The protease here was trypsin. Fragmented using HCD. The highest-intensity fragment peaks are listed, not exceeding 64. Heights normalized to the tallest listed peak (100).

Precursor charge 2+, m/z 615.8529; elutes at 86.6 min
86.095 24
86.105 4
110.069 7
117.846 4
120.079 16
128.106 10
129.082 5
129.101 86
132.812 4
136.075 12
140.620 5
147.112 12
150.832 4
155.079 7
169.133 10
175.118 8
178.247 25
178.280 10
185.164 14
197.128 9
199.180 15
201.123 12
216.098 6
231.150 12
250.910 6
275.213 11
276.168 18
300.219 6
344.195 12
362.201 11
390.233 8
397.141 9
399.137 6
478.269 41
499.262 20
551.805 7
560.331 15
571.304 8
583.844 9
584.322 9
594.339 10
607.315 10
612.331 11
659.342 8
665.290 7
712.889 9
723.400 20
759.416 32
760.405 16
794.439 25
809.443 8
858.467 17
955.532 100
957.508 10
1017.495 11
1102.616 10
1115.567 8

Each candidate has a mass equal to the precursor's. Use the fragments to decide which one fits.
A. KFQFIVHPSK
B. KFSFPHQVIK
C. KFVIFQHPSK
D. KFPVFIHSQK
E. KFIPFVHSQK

Candidate D. Matched ions (b and y): 6 for A, 7 for B, 6 for C, 10 for D and 8 for E.

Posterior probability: 99%
Peak annotations: {"86.095": "immonium L/I", "110.069": "immonium H", "120.079": "immonium F", "129.101": "y1-H2O", "147.112": "y1", "169.133": "internal-PV-CO", "197.128": "internal-PV", "216.098": "internal-SQ", "276.168": "b2", "344.195": "y3-H2O", "362.201": "y3", "478.269": "y8 2+", "499.262": "y4", "551.805": "y9 2+", "594.339": "y5-H2O", "759.416": "y6", "858.467": "y7", "955.532": "y8", "1102.616": "y9"}